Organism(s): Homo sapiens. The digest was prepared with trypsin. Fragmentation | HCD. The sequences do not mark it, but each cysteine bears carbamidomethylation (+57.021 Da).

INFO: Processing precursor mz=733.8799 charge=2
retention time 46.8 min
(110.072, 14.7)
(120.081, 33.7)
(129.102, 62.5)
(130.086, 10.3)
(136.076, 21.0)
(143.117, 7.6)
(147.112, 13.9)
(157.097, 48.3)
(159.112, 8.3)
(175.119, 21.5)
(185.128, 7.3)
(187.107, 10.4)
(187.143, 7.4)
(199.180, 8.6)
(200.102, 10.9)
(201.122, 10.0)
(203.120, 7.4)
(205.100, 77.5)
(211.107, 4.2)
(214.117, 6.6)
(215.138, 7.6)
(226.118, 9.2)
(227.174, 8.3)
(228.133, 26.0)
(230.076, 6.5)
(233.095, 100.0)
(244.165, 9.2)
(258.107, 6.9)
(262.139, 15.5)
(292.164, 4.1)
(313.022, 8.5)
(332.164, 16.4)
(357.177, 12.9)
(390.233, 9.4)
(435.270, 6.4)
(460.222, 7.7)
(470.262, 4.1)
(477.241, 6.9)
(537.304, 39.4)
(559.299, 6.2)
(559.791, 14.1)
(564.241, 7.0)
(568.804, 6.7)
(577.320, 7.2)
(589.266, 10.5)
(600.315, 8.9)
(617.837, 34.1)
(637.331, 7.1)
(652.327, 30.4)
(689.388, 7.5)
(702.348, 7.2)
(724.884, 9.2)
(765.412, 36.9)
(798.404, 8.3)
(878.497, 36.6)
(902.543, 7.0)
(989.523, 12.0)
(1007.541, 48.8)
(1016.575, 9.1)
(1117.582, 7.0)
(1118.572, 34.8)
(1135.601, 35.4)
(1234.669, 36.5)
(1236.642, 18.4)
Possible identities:
1. TMVQELLDFKDK (99%)
Formula: C65H107N15O21S
Precursor error: -2.3 ppm
Explained intensity: 71%
Cleavages seen: 10 of 11
Precursor neutral mass: 1465.745 Da
Stretches of unproven order: T1-M2
Ions assigned:
120.081	F immonium
129.102	y(1)-H2O
130.086	y(1)-NH3
147.112	y(1)
199.180	internal LL-CO
205.100	a(2)
227.174	internal LL
228.133	internal VQ
233.095	b(2)
258.107	internal QE
262.139	y(2)
332.164	b(3)
357.177	internal VQE
390.233	y(3)
460.222	b(4)
470.262	internal VQEL
537.304	y(4)
559.299	y(9)-H2O(2+)
559.791	y(9)-NH3(2+)
589.266	b(5)
617.837	y(10)(2+)
652.327	y(5)
702.348	b(6)
765.412	y(6)
798.404	b(7)-NH3
878.497	y(7)
989.523	y(8)-H2O
1007.541	y(8)
1117.582	y(9)-H2O
1118.572	y(9)-NH3
1135.601	y(9)
1234.669	y(10)